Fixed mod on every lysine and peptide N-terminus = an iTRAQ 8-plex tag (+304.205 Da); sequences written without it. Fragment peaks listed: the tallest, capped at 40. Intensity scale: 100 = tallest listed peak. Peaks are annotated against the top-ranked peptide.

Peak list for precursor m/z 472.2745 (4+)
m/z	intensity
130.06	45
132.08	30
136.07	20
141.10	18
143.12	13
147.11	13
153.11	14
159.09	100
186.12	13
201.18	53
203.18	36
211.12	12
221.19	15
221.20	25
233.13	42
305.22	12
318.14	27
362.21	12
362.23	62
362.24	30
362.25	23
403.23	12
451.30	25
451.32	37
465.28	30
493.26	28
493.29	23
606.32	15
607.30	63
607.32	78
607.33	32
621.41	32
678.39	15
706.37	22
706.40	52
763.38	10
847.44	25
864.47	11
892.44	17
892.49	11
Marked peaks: 451.32 -> y1 +K; 621.41 -> y3 +GL; 362.24 -> b1 +G; 493.26 -> b2 +M; 607.32 -> b3 +N; 706.40 -> b4 +V; 892.44 -> b5 +W; 465.28 -> a2; 678.39 -> a4; 864.47 -> a5; 318.14 -> internal PYG; 136.07 -> imm Y; 159.09 -> imm W
Best candidate: GMNVWLPYGLK
Estimated probability: 0.99
Precursor mass error: -3.0 ppm
Protein match: Proline--tRNA ligase (proS, A0A097QVM1)

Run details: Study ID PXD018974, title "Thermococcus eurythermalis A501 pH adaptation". organism=Thermococcus eurythermalis. The sample: strain: A501; material: cells; medium: Thermococcales rich medium; time: mid-exponential phase; mixed conditions: pH 4, pH 7 (control), pH 9; genome: CP008887-CP008888. Cleavage enzyme: trypsin. Run on TripleTOF 5600.